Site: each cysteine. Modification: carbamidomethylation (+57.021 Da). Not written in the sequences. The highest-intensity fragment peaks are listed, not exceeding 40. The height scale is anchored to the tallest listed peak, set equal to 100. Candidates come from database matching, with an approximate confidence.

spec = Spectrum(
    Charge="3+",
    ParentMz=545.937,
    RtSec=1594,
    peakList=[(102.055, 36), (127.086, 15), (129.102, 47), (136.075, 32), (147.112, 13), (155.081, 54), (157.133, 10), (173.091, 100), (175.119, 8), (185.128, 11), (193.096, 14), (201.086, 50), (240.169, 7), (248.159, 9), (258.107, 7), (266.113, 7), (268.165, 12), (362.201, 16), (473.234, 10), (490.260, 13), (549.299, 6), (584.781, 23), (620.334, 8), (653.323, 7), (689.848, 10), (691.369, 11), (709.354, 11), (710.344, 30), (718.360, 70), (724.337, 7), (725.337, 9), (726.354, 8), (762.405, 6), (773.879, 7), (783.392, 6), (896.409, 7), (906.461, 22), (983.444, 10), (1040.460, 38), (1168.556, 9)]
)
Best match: AEGPLKGSGEGYQNTK
Confidence: firm, 99%
PTMs: none | Formula: C69H110N20O26 | Theoretical neutral mass: 1634.7900 Da | Share of listed intensity explained: 82% | Backbone bonds with an ion: 12 of 15 | Source protein: 33 kDa subunit of oxygen evolving system of photosystem II (AXG93_4295s1910, A0A176WD99) | Location: 144-159 | Neutral mass: 1634.789 Da
Assigned peaks: 147.112 [y1+]; 248.159 [y2+]; 362.201 [y3+]; 490.260 [y4+]; 653.323 [y5+]; 710.344 [y6+]; 896.409 [y8+]; 983.444 [y9+]; 1040.460 [y10+]; 1168.556 [y11+]; 584.781 [y11++]; 689.848 [y13++]; 718.360 [y14++]; 201.086 [b2+]; 258.107 [b3+]; 129.102 [y1-H2O+]; 473.234 [y4-NH3+]; 709.354 [y14-H2O++]; 773.879 [y15-H2O++]; 173.091 [a2+]; 127.086 [GP-CO internal]; 155.081 [GP internal]; 268.165 [GPL internal]; 102.055 [imm. E]; 136.075 [imm. Y]
Further peaks fit a co-eluting peptide: IAGSAAATATTR, 2+, precursor 545.80. Ions: 175.119 [y1+]; 185.128 [b2+]; 549.299 [y5+]; 620.334 [y6+]; 691.369 [y7+]; 762.405 [y8+]; 906.461 [y10+]

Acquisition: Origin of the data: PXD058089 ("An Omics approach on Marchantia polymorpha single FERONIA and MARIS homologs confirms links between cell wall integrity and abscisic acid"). Species sampled: Marchantia polymorpha. The sample: run type: fraction series; material: thallus with rhizoids; pooled conditions: Tak-1, Tak-2, Mpfer-1, Mpmri-1; extract: strong cation exchange fractionation; fraction: SCX fraction 6. The protease used was trypsin. The measurements used Q Exactive Plus as the mass spectrometer and HCD for fragmentation.